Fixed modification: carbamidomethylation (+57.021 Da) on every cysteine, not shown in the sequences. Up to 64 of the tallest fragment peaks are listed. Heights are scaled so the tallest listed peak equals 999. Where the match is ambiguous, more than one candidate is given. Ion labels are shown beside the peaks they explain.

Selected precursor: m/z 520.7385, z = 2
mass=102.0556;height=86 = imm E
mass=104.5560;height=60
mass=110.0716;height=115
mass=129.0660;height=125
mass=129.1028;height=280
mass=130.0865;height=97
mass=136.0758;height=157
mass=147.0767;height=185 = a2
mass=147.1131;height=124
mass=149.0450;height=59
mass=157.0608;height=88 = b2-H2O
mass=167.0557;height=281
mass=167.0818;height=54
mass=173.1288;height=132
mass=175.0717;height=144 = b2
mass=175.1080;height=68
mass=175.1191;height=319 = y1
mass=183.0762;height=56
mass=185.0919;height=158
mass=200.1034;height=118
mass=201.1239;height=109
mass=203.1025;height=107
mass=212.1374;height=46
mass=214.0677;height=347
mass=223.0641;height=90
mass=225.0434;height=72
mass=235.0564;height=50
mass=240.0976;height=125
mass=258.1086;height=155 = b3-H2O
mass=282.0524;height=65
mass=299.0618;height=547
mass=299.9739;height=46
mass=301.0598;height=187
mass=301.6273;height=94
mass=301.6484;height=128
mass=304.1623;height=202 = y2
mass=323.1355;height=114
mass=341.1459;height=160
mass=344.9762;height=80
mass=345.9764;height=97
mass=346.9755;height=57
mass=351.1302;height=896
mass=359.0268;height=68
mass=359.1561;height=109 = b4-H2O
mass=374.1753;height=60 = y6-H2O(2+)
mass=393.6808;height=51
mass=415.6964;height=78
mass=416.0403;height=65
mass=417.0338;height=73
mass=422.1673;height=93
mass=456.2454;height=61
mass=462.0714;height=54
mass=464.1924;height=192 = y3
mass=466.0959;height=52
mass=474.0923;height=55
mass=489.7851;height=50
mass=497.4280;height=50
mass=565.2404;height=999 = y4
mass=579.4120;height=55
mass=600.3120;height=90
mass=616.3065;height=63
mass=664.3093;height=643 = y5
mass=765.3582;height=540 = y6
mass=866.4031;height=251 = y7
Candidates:
#1 SSTTVTCER 0.99
Chemical formula: C39H69N13O18S; Calculated monoisotopic mass: 1039.4604 Da; Error: +1.9 ppm; Bond coverage: 7 of 8; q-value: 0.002; Measured neutral mass: 1039.462 Da; Order not fixed by the main ion series: none

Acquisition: Sample organism: Xenopus laevis. Proteins were proteolysed with trypsin. Data were collected with HCD fragmentation on Q Exactive HF-X.